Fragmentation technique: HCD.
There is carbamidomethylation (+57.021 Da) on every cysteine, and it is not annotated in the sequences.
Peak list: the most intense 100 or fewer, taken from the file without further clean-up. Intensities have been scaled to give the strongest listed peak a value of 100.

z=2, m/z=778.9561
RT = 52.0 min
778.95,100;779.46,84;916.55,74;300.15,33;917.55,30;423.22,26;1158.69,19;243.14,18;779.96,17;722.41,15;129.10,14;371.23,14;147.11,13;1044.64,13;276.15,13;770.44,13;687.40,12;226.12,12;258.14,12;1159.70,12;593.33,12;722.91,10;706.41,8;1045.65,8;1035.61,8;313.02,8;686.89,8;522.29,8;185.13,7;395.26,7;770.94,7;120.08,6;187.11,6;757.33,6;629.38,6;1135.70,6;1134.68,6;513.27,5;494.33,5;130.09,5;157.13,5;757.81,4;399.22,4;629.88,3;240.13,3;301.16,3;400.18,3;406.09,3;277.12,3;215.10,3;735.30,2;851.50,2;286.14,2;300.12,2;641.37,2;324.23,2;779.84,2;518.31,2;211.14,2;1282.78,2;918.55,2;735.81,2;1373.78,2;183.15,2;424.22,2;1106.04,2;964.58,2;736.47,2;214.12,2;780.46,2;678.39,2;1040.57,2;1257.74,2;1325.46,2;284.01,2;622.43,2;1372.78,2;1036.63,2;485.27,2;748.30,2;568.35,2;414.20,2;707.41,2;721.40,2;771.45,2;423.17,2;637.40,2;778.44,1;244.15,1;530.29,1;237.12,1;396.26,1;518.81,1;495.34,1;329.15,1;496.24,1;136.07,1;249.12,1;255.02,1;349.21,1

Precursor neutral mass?
Multiplying (m/z − 1.00728) by 2 gives a neutral mass of 1555.898 Da.

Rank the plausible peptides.
  IADVNKPIIAVFEK (confidence 0.99)

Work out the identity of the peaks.
778.95 [p^2+] | 779.46 [p^2+ 13C] | 916.55 [y(8)] | 300.15 [b(3)] | 917.55 [y(8) 13C] | 423.22 [y(3)] | 1158.69 [y(10)] | 243.14 [internal NK] | 779.96 [p^2+ 13C2] | 722.41 [y(13)^2+] | 129.10 [y(1)-H2O] | 371.23 [a(4)] | 147.11 [y(1)] | 1044.64 [y(9)] | 276.15 [y(2)] | 770.44 [p-NH3^2+] | 687.40 [y(12)^2+ 13C] | 258.14 [y(2)-H2O] | 1159.70 [y(10) 13C] | 593.33 [y(5)] | 722.91 [y(13)^2+ 13C] | 706.41 [y(6)] | 1045.65 [y(9) 13C] | 1035.61 [b(10)] | 686.89 [y(12)^2+] | 522.29 [y(4)] | 185.13 [b(2)] | 395.26 [internal PIIA] | 770.94 [p-NH3^2+ 13C] | 120.08 [immonium F] | 187.11 [internal DV-CO] | 629.38 [y(11)^2+] | 1134.68 [b(11)] | 513.27 [b(5)] | 494.33 [internal PIIAV] | 130.09 [y(1)-NH3] | 157.13 [a(2)] | 399.22 [b(4)] | 629.88 [y(11)^2+ 13C] | 301.16 [b(3) 13C] | 400.18 [internal ADVN] | 277.12 [internal FE] | 215.10 [internal DV] | 851.50 [b(8)] | 286.14 [internal ADV] | 324.23 [internal PII] | 518.31 [b(10)^2+] | 211.14 [internal PI] | 918.55 [y(8) 13C2] | 1373.78 [y(12) 13C] | 183.15 [internal PI-CO] | 964.58 [b(9)] | 214.12 [internal VN] | 780.46 [p^2+ 13C3] | 678.39 [y(12)-NH3^2+] | 1257.74 [y(11)] | 1372.78 [y(12)] | 485.27 [a(5)] | 771.45 [p-NH3^2+ 13C2] | 244.15 [internal NK 13C] | 518.81 [b(10)^2+ 13C] | 495.34 [internal PIIAV 13C] | 329.15 [internal DVN] | 496.24 [b(5)-NH3] | 249.12 [internal FE-CO]